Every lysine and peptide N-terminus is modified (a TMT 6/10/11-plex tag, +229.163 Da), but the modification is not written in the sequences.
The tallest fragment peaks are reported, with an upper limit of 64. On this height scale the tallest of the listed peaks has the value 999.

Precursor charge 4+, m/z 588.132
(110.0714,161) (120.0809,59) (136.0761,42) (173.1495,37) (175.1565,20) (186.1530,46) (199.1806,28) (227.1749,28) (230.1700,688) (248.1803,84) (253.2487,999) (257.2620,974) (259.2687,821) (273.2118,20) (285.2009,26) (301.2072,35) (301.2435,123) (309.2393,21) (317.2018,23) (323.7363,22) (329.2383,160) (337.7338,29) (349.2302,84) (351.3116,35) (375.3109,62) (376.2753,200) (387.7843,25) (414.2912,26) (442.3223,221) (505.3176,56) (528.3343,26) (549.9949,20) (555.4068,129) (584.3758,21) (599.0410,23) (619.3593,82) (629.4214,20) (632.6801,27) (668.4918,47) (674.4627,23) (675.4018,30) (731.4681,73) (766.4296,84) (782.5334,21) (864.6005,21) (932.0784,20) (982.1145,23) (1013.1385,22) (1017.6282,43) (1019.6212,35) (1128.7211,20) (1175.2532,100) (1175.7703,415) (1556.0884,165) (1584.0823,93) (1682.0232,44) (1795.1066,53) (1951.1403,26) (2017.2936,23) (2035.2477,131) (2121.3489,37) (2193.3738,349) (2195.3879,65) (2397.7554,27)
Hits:
#1 VLILNKFNEKSK, probability 0.90
Mods: only the fixed ones
Share of listed intensity explained: 25%
Bonds covered: 6 of 11
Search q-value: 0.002
Source protein: p54 protein (p54, O49927)
Protein positions: 109-120
Precursor neutral mass: 2348.499 Da
Order taken from the database: K6-S11
Annotated peaks: 120.0809: immonium F, 230.1700: cleaved tag, 301.2435: a1, 329.2383: b1, 376.2753: y1, 442.3223: b2, 555.4068: b3, 599.0410: y9³⁺, 668.4918: b4, 782.5334: b5, 1175.2532: parent²⁺, 1682.0232: y8, 1795.1066: y9

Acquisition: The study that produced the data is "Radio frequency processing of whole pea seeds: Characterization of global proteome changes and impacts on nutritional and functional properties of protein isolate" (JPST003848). The sample material stems from Lathyrus oleraceus subsp. oleraceus. Sample details: material: seed protein isolate. Proteolysis: trypsin. Instrument for these spectra: Q Exactive.